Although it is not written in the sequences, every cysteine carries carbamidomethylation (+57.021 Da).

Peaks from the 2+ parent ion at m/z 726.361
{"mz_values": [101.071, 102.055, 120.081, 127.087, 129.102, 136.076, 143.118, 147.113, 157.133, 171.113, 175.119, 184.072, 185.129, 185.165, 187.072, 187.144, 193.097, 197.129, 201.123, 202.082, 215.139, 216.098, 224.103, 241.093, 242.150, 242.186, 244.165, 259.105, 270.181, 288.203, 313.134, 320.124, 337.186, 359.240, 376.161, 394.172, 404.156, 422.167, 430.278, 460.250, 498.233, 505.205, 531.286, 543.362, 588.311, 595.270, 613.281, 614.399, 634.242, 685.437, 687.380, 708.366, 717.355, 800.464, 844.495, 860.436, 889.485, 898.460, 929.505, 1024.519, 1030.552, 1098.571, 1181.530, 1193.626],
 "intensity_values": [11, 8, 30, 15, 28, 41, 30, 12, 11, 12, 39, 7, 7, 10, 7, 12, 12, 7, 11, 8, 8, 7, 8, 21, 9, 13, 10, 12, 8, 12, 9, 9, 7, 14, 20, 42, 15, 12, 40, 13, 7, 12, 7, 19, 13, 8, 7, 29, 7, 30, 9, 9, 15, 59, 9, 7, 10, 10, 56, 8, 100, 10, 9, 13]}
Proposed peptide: GGSGYTEDAAIAALR
Confidence in the match: 99%
Alternative assignments: none
Modified residues: none
Molecular formula: C61H98N18O23
Stretches of unproven order: G1-S3
What each peak is:
102.06: immonium E
136.08: immonium Y
157.13: int AI-CO
175.12: y1
184.07: b3-H2O
185.13: int AI
187.07: int DA
202.08: b3
241.09: b4-H2O
259.11: b4
288.20: y2
359.24: y3
394.17: a5
404.16: b5-H2O
422.17: b5
430.28: y4
505.21: b6-H2O
543.36: y5
588.31: y11-H2O 2+
614.40: y6
634.24: b7-H2O
685.44: y7
717.36: p-H2O 2+
800.46: y8
929.51: y9
1030.55: y10
1193.63: y11

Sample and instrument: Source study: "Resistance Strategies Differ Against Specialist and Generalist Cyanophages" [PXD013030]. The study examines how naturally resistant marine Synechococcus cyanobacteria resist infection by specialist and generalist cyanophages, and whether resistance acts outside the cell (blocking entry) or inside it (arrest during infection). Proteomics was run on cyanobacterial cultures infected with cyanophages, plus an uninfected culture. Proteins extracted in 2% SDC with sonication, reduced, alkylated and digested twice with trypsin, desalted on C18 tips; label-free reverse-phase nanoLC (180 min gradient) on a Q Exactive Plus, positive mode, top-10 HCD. Sample details: organism: Synechococcus; treatment: cyanophage infection. The digest was prepared with trypsin. Precursors were fragmented using HCD.